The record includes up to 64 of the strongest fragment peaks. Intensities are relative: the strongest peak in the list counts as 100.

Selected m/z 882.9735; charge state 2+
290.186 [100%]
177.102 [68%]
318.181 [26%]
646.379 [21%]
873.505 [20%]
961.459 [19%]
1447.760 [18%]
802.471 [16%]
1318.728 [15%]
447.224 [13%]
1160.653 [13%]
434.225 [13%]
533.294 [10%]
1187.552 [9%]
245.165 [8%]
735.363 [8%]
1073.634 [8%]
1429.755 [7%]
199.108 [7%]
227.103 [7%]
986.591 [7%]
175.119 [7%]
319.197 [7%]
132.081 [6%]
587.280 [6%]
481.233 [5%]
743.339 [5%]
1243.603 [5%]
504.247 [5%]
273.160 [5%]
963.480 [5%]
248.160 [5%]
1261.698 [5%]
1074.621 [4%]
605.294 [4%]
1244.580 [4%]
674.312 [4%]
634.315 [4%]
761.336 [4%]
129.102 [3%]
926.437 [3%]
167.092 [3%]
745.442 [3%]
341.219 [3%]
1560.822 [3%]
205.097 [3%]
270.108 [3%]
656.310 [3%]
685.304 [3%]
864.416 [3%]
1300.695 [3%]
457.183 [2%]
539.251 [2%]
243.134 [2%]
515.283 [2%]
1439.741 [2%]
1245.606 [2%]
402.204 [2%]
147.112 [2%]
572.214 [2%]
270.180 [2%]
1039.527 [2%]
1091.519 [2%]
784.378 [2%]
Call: (cam)-FLEGTSSIAGVLVDATK
Conf.: 80%
Observed mass: 1763.932 Da
Marked peaks: 129.102 [y1-H2O] | 147.112 [y1] | 177.102 [a1] | 205.097 [b1] | 243.134 [int(LE)] | 248.160 [y2] | 270.180 [int(GVL)] | 290.186 [a2] | 318.181 [b2] | 319.197 [y3] | 341.219 [int(IAGV)] | 434.225 [y4] | 447.224 [b3] | 504.247 [b4] | 515.283 [y5-H2O] | 533.294 [y5] | 587.280 [b5-H2O] | 605.294 [b5] | 646.379 [y6] | 674.312 [b6-H2O] | 745.442 [y7] | 761.336 [b7-H2O] | 802.471 [y8] | 873.505 [y9] | 963.480 [b9] | 986.591 [y10] | 1073.634 [y11] | 1160.653 [y12] | 1261.698 [y13] | 1300.695 [y14-H2O] | 1318.728 [y14] | 1429.755 [y15-H2O] | 1447.760 [y15]

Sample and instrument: Species sampled: Sus scrofa domesticus. Recorded for this sample: material: decellularized heart extracellular matrix hydrogel. enzyme=trypsin. The instrument was Q Exactive HF, and the fragmentation method was HCD.